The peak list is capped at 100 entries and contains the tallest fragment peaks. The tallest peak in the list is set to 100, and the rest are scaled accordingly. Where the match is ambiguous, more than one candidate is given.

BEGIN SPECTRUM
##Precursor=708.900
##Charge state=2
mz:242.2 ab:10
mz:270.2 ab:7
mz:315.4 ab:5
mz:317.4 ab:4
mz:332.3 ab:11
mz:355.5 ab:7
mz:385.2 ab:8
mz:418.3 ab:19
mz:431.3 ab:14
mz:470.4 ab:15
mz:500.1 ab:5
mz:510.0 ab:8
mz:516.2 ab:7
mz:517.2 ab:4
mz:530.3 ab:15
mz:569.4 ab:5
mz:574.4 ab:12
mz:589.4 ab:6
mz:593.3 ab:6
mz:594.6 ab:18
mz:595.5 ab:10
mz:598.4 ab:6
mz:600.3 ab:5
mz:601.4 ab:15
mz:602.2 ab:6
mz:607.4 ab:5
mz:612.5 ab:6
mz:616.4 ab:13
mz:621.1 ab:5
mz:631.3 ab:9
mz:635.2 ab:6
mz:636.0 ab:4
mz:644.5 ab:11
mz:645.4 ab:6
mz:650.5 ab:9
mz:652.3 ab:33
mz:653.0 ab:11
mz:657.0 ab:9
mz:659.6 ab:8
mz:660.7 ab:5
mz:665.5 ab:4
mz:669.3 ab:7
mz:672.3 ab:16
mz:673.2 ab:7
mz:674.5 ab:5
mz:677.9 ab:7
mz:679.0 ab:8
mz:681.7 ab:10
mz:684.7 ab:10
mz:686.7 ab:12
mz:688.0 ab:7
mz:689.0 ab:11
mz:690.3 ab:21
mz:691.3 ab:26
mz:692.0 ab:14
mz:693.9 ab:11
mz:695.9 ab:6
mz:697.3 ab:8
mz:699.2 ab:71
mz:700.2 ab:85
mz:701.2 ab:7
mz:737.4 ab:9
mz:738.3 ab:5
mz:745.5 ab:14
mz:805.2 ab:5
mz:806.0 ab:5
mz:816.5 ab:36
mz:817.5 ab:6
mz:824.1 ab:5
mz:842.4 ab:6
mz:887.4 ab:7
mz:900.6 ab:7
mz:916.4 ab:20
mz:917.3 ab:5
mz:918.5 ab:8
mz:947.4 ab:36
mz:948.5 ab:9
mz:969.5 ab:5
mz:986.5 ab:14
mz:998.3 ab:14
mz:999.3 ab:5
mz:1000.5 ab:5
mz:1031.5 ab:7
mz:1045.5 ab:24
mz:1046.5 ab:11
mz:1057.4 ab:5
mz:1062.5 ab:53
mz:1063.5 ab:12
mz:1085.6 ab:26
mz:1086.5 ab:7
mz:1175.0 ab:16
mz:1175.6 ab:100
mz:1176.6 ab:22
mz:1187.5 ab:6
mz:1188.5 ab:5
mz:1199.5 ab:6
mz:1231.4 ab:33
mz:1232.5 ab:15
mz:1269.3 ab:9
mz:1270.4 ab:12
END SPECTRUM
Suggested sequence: IKLDMANTVVNAK - high
PTMs: none | Chemical formula: C61H109N17O19S | Explained intensity: 47% | Bonds covered: 11 of 12 | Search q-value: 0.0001
Fragment ions: 242.2: b2+, 332.3: y3+, 431.3: y4+, 470.4: b4+, 530.3: y5+, 601.4: b5+, 631.3: y6+, 652.3: y12++, 672.3: b6+, 673.2: b6+ iso1, 700.2: prec-H2O++, 745.5: y7+, 816.5: y8+, 817.5: y8+ iso1, 887.4: b8+, 947.4: y9+, 948.5: y9+ iso1, 969.5: b9-NH3+, 986.5: b9+, 1045.5: y10-NH3+, 1046.5: y10-NH3+ iso1, 1062.5: y10+, 1063.5: y10+ iso1, 1085.6: b10+, 1086.5: b10+ iso1, 1175.6: y11+, 1176.6: y11+ iso1, 1199.5: b11+

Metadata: The study's record names Bathymodiolus thermophilus and Bathymodiolus azoricus. The sample: material: gill tissue. Digestion was done with trypsin. Fragments were measured at unit resolution, so match them within 0.5 m/z.